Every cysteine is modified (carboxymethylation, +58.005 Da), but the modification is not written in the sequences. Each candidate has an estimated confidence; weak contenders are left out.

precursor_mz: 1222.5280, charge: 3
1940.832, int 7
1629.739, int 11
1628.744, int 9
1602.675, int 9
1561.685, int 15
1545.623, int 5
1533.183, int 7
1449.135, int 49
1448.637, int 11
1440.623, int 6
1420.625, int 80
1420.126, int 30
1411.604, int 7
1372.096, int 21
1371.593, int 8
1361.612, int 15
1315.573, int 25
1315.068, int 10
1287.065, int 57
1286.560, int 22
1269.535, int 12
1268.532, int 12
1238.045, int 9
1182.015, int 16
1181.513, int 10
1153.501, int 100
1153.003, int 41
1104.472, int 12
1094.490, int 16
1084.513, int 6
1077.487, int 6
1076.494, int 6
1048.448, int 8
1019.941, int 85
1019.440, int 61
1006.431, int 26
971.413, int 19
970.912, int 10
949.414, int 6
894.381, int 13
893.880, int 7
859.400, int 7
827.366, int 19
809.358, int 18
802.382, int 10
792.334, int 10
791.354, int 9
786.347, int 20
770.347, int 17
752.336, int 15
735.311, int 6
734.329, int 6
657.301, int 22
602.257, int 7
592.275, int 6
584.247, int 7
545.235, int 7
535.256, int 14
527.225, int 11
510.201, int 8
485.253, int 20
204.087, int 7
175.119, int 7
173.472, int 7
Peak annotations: 175.119 is y1 +R, 485.253 is y3 +FY, 657.301 is y5 +GD, 786.347 is y6 +E, 949.414 is y7 +Y, 1006.431 is y8 +G, 1153.501 is y9 +F, 1268.532 is y10 +D, 1545.623 is y13 +GGY, 1602.675 is y14 +G, 893.880 is y16 2+ +PS, 1940.832 is y18 +PG, 970.912 is y18 2+, 1019.440 is y19 2+ +P, 1104.472 is y21 2+ +P[Oxidation]G, 1153.003 is y22 2+ +P, 1181.513 is y23 2+ +G, 1238.045 is y24 2+ +P[Oxidation], 1286.560 is y25 2+ +P, 1315.068 is y26 2+ +G, 1371.593 is y27 2+ +P[Oxidation], 1420.126 is y28 2+ +P, 1448.637 is y29 2+ +G, 545.235 is b6, 602.257 is b7 +G, 770.347 is b9 +PA, 827.366 is b10 +G, 1094.490 is b13 +PP[Oxidation]G, 1361.612 is b16 +PP[Oxidation]G, 1628.744 is b19 +PP[Oxidation]G, 1411.604 is y28-NH3 2+, 527.225 is b6-H2O, 584.247 is b7-H2O, 752.336 is b9-H2O, 809.358 is b10-H2O, 1076.494 is b13-H2O, 535.256 is internal PP[Oxidation]GPP[Oxidation]G, 894.381 is y16 2+ 13C, 971.413 is y18 2+ 13C, 1019.941 is y19 2+ 13C, 1182.015 is y23 2+ 13C, 1269.535 is y10 13C, 1287.065 is y25 2+ 13C, 1315.573 is y26 2+ 13C, 1372.096 is y27 2+ 13C, 1420.625 is y28 2+ 13C, 1629.739 is b19 13C
Possible peptides:
* GSQGSQGPAGPP[Oxidation]GPP[Oxidation]GPP[Oxidation]GPPGPSGGGYDFGYEGDFYR, 70%

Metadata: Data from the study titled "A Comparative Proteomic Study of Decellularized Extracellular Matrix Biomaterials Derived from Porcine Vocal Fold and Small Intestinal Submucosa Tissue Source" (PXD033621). In terms of species, the sample is from Sus scrofa. Sample conditions: material: vocal fold; treatment: decellularized. Digested with trypsin. Instrument used: Orbitrap Fusion.